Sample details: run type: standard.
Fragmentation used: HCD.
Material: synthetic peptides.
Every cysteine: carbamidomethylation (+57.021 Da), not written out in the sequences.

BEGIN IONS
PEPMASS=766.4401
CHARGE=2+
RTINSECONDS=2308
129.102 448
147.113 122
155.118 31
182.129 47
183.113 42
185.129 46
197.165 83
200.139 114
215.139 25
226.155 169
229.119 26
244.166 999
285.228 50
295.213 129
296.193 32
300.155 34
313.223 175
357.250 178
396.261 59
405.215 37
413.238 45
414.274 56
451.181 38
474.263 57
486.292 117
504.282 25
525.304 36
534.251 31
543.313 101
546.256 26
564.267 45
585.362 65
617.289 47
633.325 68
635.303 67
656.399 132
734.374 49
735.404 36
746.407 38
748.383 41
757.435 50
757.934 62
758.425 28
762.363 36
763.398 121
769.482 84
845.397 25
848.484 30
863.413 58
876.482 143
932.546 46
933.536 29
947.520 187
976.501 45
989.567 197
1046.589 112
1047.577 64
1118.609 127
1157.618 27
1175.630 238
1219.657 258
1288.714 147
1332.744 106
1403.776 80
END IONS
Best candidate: KAITEGYIAVELPK
Probability: 0.99
Modifications: none
Formula: C71H118N16O21
Calculated monoisotopic mass: 1530.8657 Da
Share of listed intensity explained: 87%
Bond coverage: 13 of 13
Measured neutral mass: 1530.866 Da
Ions assigned: y2 (244.17) | y1-H2O (129.10) | y11 (1219.66) | b11 (1175.63) | y9 (989.57) | b9 (947.52) | y3 (357.25) | b3 (313.22) | y2-H2O (226.16) | b12 (1288.71) | b8 (876.48) | y6 (656.40) | b3-H2O (295.21) | y10 (1118.61) | y1 (147.11) | b7 (763.40) | y4 (486.29) | b2 (200.14) | b10 (1046.59) | y12 (1332.74) | b5 (543.31) | y7 (769.48) | y13 (1403.78) | y5 (585.36) | p-NH3 2+ (757.93) | b4-H2O (396.26) | b9 2+ (474.26) | b4 (414.27) | a3 (285.23) | p-H2O 2+ (757.44) | b2-H2O (182.13) | int AI (185.13) | y8 (932.55) | int IAVE (413.24) | b2-NH3 (183.11) | int TEGY (451.18) | int GYIA (405.22) | a7 (735.40) | b5-H2O (525.30) | int AVE (300.16) | b3-NH3 (296.19) | a8 (848.48) | b11-H2O (1157.62) | int VE (229.12) | int IT (215.14)